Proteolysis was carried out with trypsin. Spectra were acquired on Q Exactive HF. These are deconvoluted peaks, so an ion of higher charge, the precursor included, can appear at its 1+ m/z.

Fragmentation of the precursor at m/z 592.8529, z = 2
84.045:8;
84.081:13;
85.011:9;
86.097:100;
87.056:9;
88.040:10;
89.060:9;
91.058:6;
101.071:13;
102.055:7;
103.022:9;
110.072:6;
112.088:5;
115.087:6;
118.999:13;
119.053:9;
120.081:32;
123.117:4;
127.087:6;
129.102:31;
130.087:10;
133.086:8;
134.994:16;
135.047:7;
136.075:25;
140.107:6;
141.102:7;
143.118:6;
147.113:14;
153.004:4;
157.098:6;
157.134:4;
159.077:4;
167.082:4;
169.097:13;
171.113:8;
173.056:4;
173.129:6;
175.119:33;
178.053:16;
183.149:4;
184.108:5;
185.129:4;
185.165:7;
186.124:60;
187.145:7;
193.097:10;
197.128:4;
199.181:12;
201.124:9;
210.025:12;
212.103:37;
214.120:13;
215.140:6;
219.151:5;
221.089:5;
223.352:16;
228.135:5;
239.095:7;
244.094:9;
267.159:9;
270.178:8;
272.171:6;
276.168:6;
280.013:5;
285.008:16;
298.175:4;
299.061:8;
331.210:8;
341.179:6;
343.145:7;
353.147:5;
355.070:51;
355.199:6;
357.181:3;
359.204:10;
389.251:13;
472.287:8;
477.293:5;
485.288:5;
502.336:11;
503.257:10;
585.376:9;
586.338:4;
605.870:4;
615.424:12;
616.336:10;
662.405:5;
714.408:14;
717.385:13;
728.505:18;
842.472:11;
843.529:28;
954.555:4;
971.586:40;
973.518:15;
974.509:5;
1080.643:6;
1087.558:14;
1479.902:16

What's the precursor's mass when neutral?
1183.691 Da, i.e. (m/z − 1.00728) × 2.

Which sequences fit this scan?
1. NVQDLLILTR (prob. 99%)

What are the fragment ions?
84.045 -> immonium Q-NH3; 86.097 -> immonium L/I; 87.056 -> a1; 88.040 -> immonium D; 101.071 -> immonium Q; 112.088 -> immonium R-NH3; 175.119 -> y1; 186.124 -> a2; 214.120 -> b2; 276.168 -> y2; 357.181 -> internal QDL; 389.251 -> y3; 477.293 -> y8-H2O++; 502.336 -> y4; 615.424 -> y5; 728.505 -> y6; 843.529 -> y7; 954.555 -> y8-NH3; 971.586 -> y8